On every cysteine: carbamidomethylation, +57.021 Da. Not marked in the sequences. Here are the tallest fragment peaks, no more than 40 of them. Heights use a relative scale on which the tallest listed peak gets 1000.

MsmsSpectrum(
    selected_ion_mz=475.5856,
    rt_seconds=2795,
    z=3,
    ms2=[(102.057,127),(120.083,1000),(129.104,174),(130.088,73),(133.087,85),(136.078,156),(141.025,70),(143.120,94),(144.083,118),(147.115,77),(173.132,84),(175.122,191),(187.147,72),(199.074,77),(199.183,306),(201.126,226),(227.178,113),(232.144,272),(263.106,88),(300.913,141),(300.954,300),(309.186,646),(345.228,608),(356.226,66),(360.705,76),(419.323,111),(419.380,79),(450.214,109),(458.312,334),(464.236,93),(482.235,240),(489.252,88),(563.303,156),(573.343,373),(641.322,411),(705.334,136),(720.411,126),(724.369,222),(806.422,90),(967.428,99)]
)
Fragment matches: 120.083 Imm-F; 345.228 y3; 573.343 y5; 458.312 y4; 199.183 int. IL-28; 232.144 y2; 175.122 y1; 705.334 b6; 102.057 Imm-E; 720.411 y6; 227.178 int. IL; 967.428 b8; 489.252 b4; 263.106 int. FD; 360.705 y6^2
Candidate sequences:
* KM[Oxidation]NVSEFDILGR (0.99)
Modifications: oxidation on M2
Calculated mass: 1423.7130 Da
Mass error: +15.4 ppm
Share of listed intensity explained: 50%
Cleavages seen: 7 of 11
Order not shown by the fragments: K1-V4, S5-E6

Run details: Recorded for this sample: material: bacterial cells; medium: meat simulation medium; time: exponential growth phase. Digestion was done with trypsin. Acquisition details: instrument Q Exactive HF-X, fragmentation HCD.